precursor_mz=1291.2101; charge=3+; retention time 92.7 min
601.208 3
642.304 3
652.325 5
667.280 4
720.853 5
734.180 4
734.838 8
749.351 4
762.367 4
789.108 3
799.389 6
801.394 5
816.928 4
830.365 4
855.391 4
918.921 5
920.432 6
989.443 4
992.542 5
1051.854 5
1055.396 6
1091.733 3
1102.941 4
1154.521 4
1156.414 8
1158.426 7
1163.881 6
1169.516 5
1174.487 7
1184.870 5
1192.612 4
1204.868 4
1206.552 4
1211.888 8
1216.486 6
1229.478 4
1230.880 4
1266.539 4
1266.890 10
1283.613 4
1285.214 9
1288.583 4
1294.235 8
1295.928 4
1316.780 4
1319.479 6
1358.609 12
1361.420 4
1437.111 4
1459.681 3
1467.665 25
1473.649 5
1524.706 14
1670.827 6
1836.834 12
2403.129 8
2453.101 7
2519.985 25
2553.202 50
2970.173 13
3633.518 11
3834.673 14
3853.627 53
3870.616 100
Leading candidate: GFGSFRFPSGNQGGAGPSQGSGGGTGGSVYTEDNDDDLYG
Chance of being right: 90%
Modifications: none
Chemical formula: C163H231N47O64
Theoretical neutral mass: 3870.6266 Da
Cleavages seen: 11 of 39
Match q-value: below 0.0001
Protein match: Transitional endoplasmic reticulum ATPase (VCP, P55072)
Observed mass: 3870.608 Da
Ion assignments: 652.325 is b6, 799.389 is b7, 918.921 is b19^2, 1055.396 is y9, 1154.521 is b11, 1156.414 is y10, 1285.214 is precursor-H2O^3, 1319.479 is y11, 1358.609 is b30^2, 1467.665 is b15, 1473.649 is b32^2, 1524.706 is b16, 1836.834 is b19, 3633.518 is b38

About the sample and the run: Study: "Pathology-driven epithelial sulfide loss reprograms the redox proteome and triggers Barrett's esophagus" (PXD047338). Sample organism: Homo sapiens. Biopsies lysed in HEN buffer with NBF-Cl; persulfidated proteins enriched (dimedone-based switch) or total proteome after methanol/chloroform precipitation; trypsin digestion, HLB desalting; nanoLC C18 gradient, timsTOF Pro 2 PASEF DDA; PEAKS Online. Proteins were cut into peptides with trypsin. The instrument in this experiment was timsTOF Pro 2.